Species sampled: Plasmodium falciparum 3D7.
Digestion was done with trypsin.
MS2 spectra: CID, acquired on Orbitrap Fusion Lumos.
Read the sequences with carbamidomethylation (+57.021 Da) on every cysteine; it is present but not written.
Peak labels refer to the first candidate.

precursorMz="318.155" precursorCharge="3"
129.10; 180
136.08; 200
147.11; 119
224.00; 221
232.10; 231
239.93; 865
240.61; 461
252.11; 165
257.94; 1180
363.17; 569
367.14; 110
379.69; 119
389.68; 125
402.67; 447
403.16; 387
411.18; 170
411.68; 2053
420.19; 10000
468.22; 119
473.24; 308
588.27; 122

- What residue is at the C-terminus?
  Lysine, K.

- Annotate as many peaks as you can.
  m/z 147.11: y1 +K
m/z 473.24: y3 +YY
m/z 588.27: y4 +D
m/z 363.17: y5^2+ +H
m/z 420.19: y6^2+ +N
m/z 240.61: b4^2+
m/z 129.10: y1-H2O
m/z 411.18: y6-H2O^2+
m/z 411.68: y6-NH3^2+
m/z 232.10: b4-NH3^2+
m/z 252.11: internal NH
m/z 367.14: internal NHD
m/z 136.08: Imm-Y

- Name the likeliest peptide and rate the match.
  INHDYYK, very strong, 99%

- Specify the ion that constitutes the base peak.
  You are looking at y6^2+ at m/z 420.19, which corresponds to the last 6 residues (NHDYYK), charge 2+.

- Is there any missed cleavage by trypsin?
  No, none.